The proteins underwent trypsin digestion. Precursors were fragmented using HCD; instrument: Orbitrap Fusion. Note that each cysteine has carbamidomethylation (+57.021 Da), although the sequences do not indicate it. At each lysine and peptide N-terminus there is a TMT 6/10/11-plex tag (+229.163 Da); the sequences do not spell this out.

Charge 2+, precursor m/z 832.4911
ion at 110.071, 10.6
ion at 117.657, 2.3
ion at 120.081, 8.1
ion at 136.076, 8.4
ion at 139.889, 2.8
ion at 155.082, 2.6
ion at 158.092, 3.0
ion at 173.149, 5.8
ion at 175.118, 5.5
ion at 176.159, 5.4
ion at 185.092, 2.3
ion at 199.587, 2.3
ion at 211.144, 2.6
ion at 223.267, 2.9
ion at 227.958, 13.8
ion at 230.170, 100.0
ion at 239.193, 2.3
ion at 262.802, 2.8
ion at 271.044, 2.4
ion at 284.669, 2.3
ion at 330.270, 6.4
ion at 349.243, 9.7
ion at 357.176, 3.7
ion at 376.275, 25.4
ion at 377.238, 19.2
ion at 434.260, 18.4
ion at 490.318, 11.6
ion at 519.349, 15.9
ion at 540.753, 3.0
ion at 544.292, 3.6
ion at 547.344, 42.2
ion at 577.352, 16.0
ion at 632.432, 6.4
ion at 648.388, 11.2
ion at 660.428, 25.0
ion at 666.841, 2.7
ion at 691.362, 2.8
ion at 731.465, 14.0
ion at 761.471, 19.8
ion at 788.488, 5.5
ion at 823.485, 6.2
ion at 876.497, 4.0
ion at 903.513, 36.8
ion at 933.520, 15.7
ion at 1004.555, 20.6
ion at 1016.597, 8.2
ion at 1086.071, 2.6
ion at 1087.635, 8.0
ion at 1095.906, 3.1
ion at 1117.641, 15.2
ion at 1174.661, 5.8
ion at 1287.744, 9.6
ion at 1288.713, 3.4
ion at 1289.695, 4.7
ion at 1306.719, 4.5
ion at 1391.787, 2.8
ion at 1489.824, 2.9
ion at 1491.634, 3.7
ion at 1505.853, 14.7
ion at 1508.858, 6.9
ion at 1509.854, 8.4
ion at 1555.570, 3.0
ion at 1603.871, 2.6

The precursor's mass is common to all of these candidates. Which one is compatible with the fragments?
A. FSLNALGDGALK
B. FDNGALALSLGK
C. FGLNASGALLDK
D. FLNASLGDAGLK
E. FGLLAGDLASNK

Option: E; peptide: FGLLAGDLASNK. The matched b and y ions number 6 for A, 4 for B, 7 for C, 6 for D and 21 for E.

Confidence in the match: secure
Ions assigned:
| m/z | ion |
|---|---|
| 120.08 | imm(F) |
| 230.17 | whole tag |
| 349.24 | a1 |
| 357.18 | internal LAGD |
| 376.28 | y1 |
| 377.24 | b1 |
| 434.26 | b2 |
| 490.32 | y2 |
| 519.35 | a3 |
| 547.34 | b3 |
| 577.35 | y3 |
| 632.43 | a4 |
| 648.39 | y4 |
| 660.43 | b4 |
| 731.47 | b5 |
| 761.47 | y5 |
| 788.49 | b6 |
| 823.49 | p-H2O++ |
| 876.50 | y6 |
| 903.51 | b7 |
| 933.52 | y7 |
| 1004.56 | y8 |
| 1016.60 | b8 |
| 1087.64 | b9 |
| 1117.64 | y9 |
| 1174.66 | b10 |
| 1287.74 | y11 |
| 1288.71 | b11 |